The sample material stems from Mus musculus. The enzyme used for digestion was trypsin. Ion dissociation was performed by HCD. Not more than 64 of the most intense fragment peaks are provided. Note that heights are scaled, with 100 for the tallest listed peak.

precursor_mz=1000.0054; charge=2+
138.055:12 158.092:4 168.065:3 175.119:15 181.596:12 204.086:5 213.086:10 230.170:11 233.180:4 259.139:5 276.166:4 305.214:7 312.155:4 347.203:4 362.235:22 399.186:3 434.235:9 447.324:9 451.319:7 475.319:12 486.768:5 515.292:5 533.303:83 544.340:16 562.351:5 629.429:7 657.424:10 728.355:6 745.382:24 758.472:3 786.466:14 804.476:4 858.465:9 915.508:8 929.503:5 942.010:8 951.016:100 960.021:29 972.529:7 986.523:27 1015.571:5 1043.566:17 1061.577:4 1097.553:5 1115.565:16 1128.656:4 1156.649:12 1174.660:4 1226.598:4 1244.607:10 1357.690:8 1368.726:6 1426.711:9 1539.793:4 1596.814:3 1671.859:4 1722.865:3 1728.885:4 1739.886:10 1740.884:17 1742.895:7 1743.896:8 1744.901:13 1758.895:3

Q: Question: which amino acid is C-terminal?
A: Arginine, symbol R.

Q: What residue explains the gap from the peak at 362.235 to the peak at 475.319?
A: The separation is 113.084, consistent with leucine or isoleucine (L/I) at residue mass 113.084.

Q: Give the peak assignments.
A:
  158.09 y1-NH3
  175.12 y1
  213.09 internal-PD
  259.14 y2-NH3
  276.17 y2
  305.21 tag ion
  312.16 internal-PDV
  347.20 y3
  362.24 b1
  399.19 internal-PDVS
  434.24 y4
  447.32 a2
  475.32 b2
  515.29 y5-H2O
  533.30 y5
  544.34 b3-H3PO4
  657.42 b4-H3PO4
  728.36 y7-NH3
  745.38 y7
  786.47 b5-H3PO4
  858.47 y8
  915.51 b6-H3PO4
  929.50 y9
  951.02 parent-H3PO4++
  972.53 b7-H3PO4
  986.52 y10
  1043.57 b8-H3PO4
  1097.55 y11-H2O
  1115.57 y11
  1156.65 b9-H3PO4
  1226.60 y12-H2O
  1244.61 y12
  1357.69 y13
  1368.73 b11-H3PO4
  1426.71 y14-H3PO4
  1539.79 y15-H3PO4

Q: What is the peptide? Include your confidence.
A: [TMTpro]-GIS[Phospho]LEEGALPDVSATR [0.99]

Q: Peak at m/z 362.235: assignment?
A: m/z 362.235 is identified as b1, representing the first residue (G), charge 1+.

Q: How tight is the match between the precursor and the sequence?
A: Calculated m/z 1000.0070 implies an error of -1.6 ppm.

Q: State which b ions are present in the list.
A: b1 and b2.

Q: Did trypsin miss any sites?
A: No, none.